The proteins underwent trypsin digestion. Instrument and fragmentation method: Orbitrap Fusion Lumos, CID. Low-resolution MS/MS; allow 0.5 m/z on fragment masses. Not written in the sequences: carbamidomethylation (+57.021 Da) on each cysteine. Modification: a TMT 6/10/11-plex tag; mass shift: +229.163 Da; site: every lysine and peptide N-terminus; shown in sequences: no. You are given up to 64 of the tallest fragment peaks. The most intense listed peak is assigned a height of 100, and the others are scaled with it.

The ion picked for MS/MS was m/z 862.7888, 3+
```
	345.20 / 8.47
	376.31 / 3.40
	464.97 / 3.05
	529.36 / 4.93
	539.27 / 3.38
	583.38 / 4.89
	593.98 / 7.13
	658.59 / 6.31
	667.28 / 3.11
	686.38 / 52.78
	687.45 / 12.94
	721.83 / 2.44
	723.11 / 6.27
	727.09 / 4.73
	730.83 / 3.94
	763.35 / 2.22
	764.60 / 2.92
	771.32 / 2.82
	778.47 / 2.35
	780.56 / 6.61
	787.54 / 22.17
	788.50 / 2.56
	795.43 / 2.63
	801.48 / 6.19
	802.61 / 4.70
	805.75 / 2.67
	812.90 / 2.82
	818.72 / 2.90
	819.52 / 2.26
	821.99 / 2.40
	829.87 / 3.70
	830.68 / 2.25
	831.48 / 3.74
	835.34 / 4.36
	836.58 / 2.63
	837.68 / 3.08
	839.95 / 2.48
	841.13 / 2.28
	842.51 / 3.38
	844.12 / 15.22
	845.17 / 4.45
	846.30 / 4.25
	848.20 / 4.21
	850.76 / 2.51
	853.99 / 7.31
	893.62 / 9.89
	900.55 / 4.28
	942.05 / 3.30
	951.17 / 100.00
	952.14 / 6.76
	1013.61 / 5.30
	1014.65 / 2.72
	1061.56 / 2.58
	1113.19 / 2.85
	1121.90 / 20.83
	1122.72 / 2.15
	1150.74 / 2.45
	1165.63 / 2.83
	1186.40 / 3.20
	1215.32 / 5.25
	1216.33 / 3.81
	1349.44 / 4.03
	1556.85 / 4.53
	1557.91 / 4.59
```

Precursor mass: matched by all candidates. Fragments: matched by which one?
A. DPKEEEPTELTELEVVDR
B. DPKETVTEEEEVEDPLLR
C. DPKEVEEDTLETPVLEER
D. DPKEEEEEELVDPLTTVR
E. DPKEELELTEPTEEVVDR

Final answer: D, DPKEEEEEELVDPLTTVR. Matched b and y fragment ions: 8 for A, 6 for B, 7 for C, 17 for D and 6 for E.

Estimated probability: 99%
Matched peaks: [(345.20, "b(1)"), (686.38, "y(6)"), (687.45, "y(6)+i"), (787.54, "b(9)²⁺"), (801.48, "y(7)"), (829.87, "y(14)²⁺"), (844.12, "b(10)²⁺"), (893.62, "b(11)²⁺"), (900.55, "y(8)"), (951.17, "b(12)²⁺"), (1013.61, "y(9)"), (1014.65, "y(9)+i"), (1121.90, "y(17)²⁺")]